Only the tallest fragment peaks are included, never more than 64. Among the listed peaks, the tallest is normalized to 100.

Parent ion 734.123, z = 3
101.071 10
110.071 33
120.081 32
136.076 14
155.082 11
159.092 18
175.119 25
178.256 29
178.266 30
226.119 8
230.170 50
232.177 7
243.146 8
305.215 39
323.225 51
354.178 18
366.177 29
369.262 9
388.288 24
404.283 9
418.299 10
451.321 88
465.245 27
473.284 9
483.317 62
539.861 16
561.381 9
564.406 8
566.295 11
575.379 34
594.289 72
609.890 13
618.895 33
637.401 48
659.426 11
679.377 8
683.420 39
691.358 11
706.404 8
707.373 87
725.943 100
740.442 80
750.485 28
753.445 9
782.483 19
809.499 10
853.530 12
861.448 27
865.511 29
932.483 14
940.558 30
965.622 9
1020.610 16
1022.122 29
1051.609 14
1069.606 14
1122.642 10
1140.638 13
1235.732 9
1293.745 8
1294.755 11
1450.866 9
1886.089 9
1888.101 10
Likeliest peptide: (+304.21)-K(+304.21)LDLASVDLWK(+304.21), very high, 99%
PTMs: a TMTpro tag on the N-terminus, a TMTpro tag on K1 and a TMTpro tag on K11 | Formula: C84[13C]21H173N17[15N]6O26 | Monoisotopic mass: 2199.3449 Da | Backbone bonds with an ion: 9 of 10 | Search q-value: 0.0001 | Protein: Cerebral dopamine neurotrophic factor (Cdnf, Q8CC36) | Protein's organism: Mus musculus | Measured neutral mass: 2199.347 Da | Stretches of unproven order: L2-D3
Fragment ions: 159.092 (Imm-W); 305.215 (whole tag); 369.262 (b1(2+)); 451.321 (y1); 483.317 (b3(2+)); 539.861 (b4(2+)); 575.379 (b5(2+)); 609.890 (b6-H2O(2+)); 618.895 (b6(2+)); 637.401 (y2); 659.426 (b7-H2O(2+)); 725.943 (b8(2+)); 750.485 (y3); 782.483 (b9(2+)); 865.511 (y4); 965.622 (b3); 1051.609 (y6); 1122.642 (y7); 1235.732 (y8); 1450.866 (b8)

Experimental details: Organism: Mus musculus. Recorded for this sample: material: heart. Enzymatic digestion was performed using trypsin. Recorded with HCD fragmentation (instrument: Orbitrap Fusion Lumos).